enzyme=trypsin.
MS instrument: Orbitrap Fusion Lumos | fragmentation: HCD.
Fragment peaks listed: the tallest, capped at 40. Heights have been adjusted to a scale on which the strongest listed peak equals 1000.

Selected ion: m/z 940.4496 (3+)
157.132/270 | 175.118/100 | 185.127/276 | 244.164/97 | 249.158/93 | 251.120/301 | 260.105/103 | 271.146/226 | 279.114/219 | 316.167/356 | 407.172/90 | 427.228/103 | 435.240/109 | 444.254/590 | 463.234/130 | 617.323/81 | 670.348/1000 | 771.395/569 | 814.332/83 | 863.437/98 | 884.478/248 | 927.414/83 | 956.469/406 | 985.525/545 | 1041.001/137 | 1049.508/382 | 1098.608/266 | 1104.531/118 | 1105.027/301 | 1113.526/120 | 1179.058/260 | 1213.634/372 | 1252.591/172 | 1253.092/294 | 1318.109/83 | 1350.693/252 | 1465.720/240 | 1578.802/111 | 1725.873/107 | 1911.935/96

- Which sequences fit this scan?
  ALMFMQWGQ[+0.9840]FLDHDITLTPEPATR, 0.95

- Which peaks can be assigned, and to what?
  157.13 -> a2, 175.12 -> y1, 185.13 -> b2, 251.12 -> internal-MF-28, 260.11 -> internal-MQ, 279.11 -> internal-MF, 316.17 -> b3, 407.17 -> internal-FMQ, 427.23 -> y4-17, 435.24 -> a4, 444.25 -> y4, 463.23 -> b4, 670.35 -> y6, 771.40 -> y7, 863.44 -> y15^2, 884.48 -> y8, 956.47 -> y17^2, 985.53 -> y9, 1041.00 -> y18-17^2, 1049.51 -> y18^2, 1098.61 -> y10, 1104.53 -> y19-18^2, 1105.03 -> y19-17^2, 1179.06 -> y20^2, 1213.63 -> y11, 1252.59 -> y21^2, 1253.09 -> y21^2+i, 1318.11 -> y22^2, 1350.69 -> y12, 1465.72 -> y13, 1578.80 -> y14, 1725.87 -> y15, 1911.94 -> y17

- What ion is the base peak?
  Assignment for m/z 670.348: y6, i.e. the last 6 residues (PEPATR), charge 1+.

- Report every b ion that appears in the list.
  b2, b3 and b4.

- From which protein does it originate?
  Myeloperoxidase (Mpo, P11247), residues 223 to 246.